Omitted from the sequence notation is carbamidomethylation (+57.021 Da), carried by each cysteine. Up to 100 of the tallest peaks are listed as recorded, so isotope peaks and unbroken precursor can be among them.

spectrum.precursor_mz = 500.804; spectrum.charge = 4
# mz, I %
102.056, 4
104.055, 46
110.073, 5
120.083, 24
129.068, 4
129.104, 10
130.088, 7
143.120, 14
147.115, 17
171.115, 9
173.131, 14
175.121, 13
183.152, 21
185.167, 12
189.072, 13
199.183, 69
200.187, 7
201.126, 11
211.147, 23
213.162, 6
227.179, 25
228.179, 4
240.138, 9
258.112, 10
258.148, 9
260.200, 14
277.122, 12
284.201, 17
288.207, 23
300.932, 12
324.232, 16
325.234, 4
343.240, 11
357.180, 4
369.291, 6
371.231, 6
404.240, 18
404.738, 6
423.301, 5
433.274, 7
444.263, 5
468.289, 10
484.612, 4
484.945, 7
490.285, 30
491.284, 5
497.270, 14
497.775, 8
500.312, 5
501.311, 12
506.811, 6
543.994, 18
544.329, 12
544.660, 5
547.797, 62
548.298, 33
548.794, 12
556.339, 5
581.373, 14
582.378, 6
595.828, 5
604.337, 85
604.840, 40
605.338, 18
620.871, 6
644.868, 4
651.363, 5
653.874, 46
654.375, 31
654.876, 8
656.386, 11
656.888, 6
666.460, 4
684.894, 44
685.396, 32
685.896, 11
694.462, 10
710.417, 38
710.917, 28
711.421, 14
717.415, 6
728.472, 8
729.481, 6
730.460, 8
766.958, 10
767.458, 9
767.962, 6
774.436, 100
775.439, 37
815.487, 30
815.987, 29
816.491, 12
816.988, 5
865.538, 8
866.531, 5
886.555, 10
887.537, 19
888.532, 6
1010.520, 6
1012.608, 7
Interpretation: LSGIPLLVLTADRPHELR - 0.99
PTMs: none
Formula: C90H154N26O25
Bonds covered: 13 of 17
Source protein: 2-succinyl-5-enolpyruvyl-6-hydroxy-3-cyclohexene-1-carboxylate synthase (menD, A0A7Z8CZF7)
Location: 96-113
Observed mass: 1999.187 Da
Residues the ladder does not order: L1-S2, A11-D12, P14-E16
Fragment annotation: 102.056 Imm-E; 110.073 Imm-H; 173.131 a2; 175.121 y1; 201.126 b2; 240.138 b3-H2O; 258.148 b3; 288.207 y2; 324.232 internal-IPL; 325.234 internal-IPL isotope; 343.240 a4; 371.231 b4; 404.240 y6(2+); 404.738 y6(2+) isotope; 423.301 internal-PLLV; 468.289 b5; 497.270 y8(2+); 497.775 y8(2+) isotope; 543.994 y14(3+); 544.329 y14(3+) isotope; 544.660 y14(3+) 2nd isotope; 547.797 y9(2+); 548.298 y9(2+) isotope; 581.373 b6; 582.378 b6 isotope; 595.828 y10-NH3(2+); 604.337 y10(2+); 604.840 y10(2+) isotope; 605.338 y10(2+) 2nd isotope; 644.868 y11-H2O(2+); 651.363 y5; 653.874 y11(2+); 654.375 y11(2+) isotope; 654.876 y11(2+) 2nd isotope; 666.460 a7; 694.462 b7; 710.417 y12(2+); 710.917 y12(2+) isotope; 711.421 y12(2+) 2nd isotope; 766.958 y13(2+); 767.458 y13(2+) isotope; 767.962 y13(2+) 2nd isotope; 815.487 y14(2+); 815.987 y14(2+) isotope; 816.491 y14(2+) 2nd isotope; 816.988 y14(2+) 3rd isotope
Probable co-eluting peptide: LLGLNPFAR, 2+, precursor 500.81. Ions: 227.179 b2; 284.201 b3; 490.285 y4; 717.415 y6; 774.436 y7

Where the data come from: Sample conditions: material: bacterial cells; medium: meat simulation medium; time: exponential growth phase. Digestion of the proteins employed trypsin. Run on Q Exactive HF-X, fragmented with HCD.